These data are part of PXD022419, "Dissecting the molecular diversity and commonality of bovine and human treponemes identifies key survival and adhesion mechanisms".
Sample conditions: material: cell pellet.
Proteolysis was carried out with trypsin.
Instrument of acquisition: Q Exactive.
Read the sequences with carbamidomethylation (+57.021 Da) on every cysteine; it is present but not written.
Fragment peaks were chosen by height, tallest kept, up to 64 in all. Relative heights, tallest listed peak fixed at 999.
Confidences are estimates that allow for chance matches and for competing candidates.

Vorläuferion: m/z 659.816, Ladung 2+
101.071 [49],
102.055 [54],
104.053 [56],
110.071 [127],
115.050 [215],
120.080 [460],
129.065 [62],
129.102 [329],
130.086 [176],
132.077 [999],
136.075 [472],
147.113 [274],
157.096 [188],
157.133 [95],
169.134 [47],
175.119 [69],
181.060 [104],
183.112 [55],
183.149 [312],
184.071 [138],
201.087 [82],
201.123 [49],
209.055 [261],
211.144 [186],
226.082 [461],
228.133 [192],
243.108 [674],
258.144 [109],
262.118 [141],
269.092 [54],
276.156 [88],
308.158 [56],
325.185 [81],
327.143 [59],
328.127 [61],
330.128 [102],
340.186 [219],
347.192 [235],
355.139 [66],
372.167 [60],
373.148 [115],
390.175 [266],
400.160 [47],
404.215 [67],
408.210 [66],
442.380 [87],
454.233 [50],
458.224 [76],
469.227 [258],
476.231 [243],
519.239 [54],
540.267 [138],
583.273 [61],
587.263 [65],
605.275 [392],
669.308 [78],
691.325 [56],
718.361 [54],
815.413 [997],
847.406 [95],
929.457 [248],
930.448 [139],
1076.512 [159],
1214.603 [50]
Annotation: 147.11 [y_1 +K], 276.16 [y_2 +E], 347.19 [y_3 +A], 476.23 [y_4 +E], 605.28 [y_5 +E], 718.36 [y_6 +I], 815.41 [y_7 +P], 408.21 [y_7^2], 929.46 [y_8 +N], 1076.51 [y_9 +F], 243.11 [b_2 +NQ], 390.18 [b_3 +F], 129.10 [y_1-H2O], 130.09 [y_1-NH3], 258.14 [y_2-H2O], 458.22 [y_4-H2O], 587.26 [y_5-H2O], 226.08 [b_2-NH3], 372.17 [b_3-H2O], 373.15 [b_3-NH3], 183.15 [int PI-CO], 201.09 [int EA], 211.14 [int PI], 262.12 [int FN], 325.19 [int NPI], 330.13 [int EEA], 340.19 [int PIE], 469.23 [int PIEE], 540.27 [int PIEEA], 669.31 [int PIEEAE], 101.07 [imm(Q)], 102.06 [imm(E)], 120.08 [imm(F)]
Leading candidate: NQFNPIEEAEK 99%
Backbone bonds with an ion: 9 of 10
From protein: Methyl-accepting chemotaxis protein (HMPREF9195_00648, A0AA87THF8)
Location: 213-223
Observed mass: 1317.617 Da
Order not fixed by the main ion series: N1-Q2
Likely co-fragmented peptide: VGAIMGVTADADAK (2+, m/z 659.84): 157.10 [b_2], 228.13 [b_3], 404.22 [y_4], 519.24 [y_5], 691.33 [y_7]